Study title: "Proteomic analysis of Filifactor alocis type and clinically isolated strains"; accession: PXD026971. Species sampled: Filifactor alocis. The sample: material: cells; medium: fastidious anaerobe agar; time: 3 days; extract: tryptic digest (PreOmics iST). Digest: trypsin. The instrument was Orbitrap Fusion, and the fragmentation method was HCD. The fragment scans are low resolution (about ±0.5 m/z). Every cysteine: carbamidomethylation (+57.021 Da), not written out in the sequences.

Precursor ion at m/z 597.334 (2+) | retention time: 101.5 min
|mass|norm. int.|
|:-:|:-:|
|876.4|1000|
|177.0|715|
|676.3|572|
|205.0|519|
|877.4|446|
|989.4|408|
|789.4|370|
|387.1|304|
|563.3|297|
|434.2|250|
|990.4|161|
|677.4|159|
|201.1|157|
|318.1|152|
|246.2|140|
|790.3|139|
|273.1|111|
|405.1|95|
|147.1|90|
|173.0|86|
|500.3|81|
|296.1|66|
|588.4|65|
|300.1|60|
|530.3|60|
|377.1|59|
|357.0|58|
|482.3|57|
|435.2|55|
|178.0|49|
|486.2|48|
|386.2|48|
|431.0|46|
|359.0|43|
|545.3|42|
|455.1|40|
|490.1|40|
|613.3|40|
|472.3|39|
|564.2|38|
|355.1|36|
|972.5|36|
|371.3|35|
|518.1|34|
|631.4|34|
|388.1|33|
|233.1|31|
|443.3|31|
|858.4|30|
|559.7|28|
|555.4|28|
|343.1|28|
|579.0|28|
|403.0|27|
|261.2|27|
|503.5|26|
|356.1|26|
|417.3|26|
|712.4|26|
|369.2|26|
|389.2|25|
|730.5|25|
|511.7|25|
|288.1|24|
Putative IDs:
* GFLSILEGMVK | confident, 99%
PTMs: none
Elemental formula: C55H92N12O15S
Backbone bonds with an ion: 8 of 10
Protein match: DAK2 domain fusion protein YloV (HMPREF0389_00868, D6GQ93)
Residues: 188-198
Organism: Filifactor alocis
Precursor neutral mass: 1192.653 Da
Residues whose order the peaks leave open: G1-F2, G8-M9
Matched peaks:
| m/z | ion |
|---|---|
| 147.1 | y1 |
| 177.0 | a2 |
| 205.0 | b2 |
| 246.2 | y2 |
| 273.1 | y5-H2O(2+) |
| 300.1 | b3-H2O |
| 318.1 | b3 |
| 387.1 | b4-H2O |
| 405.1 | b4 |
| 434.2 | y4 |
| 435.2 | y4+i |
| 500.3 | b5-H2O |
| 563.3 | y5 |
| 564.2 | y5+i |
| 613.3 | b6-H2O |
| 631.4 | b6 |
| 676.3 | y6 |
| 677.4 | y6+i |
| 789.4 | y7 |
| 790.3 | y7+i |
| 858.4 | y8-H2O |
| 876.4 | y8 |
| 877.4 | y8+i |
| 972.5 | y9-NH3 |
| 989.4 | y9 |
| 990.4 | y9+i |